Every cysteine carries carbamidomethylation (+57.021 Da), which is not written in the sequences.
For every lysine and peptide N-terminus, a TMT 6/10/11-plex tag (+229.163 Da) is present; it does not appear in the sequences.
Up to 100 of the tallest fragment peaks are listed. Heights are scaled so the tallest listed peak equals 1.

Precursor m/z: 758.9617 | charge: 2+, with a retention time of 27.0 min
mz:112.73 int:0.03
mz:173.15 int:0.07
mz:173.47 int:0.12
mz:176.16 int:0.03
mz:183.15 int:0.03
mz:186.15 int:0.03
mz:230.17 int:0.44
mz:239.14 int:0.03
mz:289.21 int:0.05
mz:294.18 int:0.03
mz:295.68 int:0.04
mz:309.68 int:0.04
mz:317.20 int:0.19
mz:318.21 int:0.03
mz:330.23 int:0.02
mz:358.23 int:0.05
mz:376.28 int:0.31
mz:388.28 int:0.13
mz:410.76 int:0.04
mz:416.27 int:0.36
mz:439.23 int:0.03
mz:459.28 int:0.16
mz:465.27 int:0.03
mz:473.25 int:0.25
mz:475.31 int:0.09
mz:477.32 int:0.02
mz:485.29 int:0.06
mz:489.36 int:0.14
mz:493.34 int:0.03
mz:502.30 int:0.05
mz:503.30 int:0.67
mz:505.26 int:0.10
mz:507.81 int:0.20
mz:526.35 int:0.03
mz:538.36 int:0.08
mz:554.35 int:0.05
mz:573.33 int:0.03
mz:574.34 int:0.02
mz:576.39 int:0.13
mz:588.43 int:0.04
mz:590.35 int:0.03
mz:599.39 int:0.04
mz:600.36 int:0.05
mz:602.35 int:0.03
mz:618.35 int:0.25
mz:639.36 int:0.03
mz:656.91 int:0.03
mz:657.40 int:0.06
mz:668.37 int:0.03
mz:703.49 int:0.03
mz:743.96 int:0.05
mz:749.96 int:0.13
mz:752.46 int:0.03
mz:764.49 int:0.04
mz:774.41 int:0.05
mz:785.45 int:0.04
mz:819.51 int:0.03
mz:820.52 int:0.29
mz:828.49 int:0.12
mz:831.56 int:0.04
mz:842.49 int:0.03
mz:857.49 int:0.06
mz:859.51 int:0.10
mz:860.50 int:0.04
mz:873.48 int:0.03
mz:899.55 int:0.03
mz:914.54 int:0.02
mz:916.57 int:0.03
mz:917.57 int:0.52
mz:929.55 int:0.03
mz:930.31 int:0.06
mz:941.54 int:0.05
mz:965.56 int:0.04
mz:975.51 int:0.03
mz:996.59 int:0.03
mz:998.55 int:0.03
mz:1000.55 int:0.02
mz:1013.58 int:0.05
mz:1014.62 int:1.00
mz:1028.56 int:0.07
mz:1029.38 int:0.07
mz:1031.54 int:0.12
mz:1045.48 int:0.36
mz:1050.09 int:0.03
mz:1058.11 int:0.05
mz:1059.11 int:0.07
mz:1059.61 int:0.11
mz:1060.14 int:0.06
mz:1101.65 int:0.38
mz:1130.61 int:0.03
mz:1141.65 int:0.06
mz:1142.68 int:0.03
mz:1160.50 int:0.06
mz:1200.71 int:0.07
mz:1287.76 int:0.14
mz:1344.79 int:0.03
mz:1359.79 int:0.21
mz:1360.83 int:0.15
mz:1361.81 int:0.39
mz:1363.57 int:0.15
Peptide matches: {"SVSPPPFSLK": "99%"}
PTMs: only the fixed ones | Calculated mass: 1515.9067 Da | Residues whose order the peaks leave open: P6-F7
Assignments: whole tag = 230.17, a1+ = 289.21, b1+ = 317.20, y1+ = 376.28, a2+ = 388.28, y5++ = 410.76, b2+ = 416.27, int PPPF = 439.23, y6++ = 459.28, a3+ = 475.31, b3-H2O+ = 485.29, y2+ = 489.36, b3+ = 503.30, y7++ = 507.81, y3+ = 576.39, b4+ = 600.36, parent-H2O++ = 749.96, y5+ = 820.52, y6-H2O+ = 899.55, y6+ = 917.57, y7+ = 1014.62, b8+ = 1028.56, y8+ = 1101.65, b9+ = 1141.65, y9+ = 1200.71

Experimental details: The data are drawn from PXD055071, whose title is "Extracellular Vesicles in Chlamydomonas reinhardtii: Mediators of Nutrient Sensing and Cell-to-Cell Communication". Organism of origin: Chlamydomonas reinhardtii. Sample conditions: material: extracellular vesicles from culture medium. The proteins underwent trypsin digestion. Fragmentation by HCD; spectra measured on Orbitrap Fusion.